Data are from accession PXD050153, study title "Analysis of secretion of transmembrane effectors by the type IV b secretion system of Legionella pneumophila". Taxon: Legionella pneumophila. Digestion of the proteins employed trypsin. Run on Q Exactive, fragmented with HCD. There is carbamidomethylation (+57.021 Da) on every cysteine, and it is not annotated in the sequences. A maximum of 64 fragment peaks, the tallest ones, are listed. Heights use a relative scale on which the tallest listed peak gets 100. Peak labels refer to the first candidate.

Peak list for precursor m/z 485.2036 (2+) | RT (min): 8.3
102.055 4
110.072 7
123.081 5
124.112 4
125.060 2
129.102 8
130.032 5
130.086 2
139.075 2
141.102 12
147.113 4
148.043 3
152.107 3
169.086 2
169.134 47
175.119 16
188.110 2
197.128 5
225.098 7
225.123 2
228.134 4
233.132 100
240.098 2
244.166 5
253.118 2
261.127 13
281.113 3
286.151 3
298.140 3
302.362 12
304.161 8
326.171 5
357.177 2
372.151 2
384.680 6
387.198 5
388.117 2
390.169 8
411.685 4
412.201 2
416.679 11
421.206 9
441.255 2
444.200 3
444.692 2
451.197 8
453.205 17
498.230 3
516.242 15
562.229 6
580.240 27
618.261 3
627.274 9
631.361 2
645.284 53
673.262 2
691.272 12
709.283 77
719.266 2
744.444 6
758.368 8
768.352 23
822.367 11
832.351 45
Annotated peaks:
  102.055 imm. E
  175.119 y1
  197.128 b2-CH4SO
  233.132 a2
  261.127 b2
  286.151 y2-H2O
  304.161 y2
  326.171 b3-CH4SO
  387.198 y3-CH4SO
  390.169 b3
  411.685 y6^2
  451.197 y3
  453.205 precursor-CH4SO^2
  516.242 y4-CH4SO
  562.229 y4-H2O
  580.240 y4
  645.284 y5-CH4SO
  691.272 y5-H2O
  709.283 y5
  758.368 y6-CH4SO
  822.367 y6
ID: M(+15.99)IEEM(+15.99)ER
Assignment confidence: near certain
Modifications: oxidation on M1 and oxidation on M5; Elemental formula: C37H64N10O16S2; Calculated mass: 968.3943 Da; Precursor mass error: -1.7 ppm; Observed mass: 968.393 Da; Stretches of unproven order: none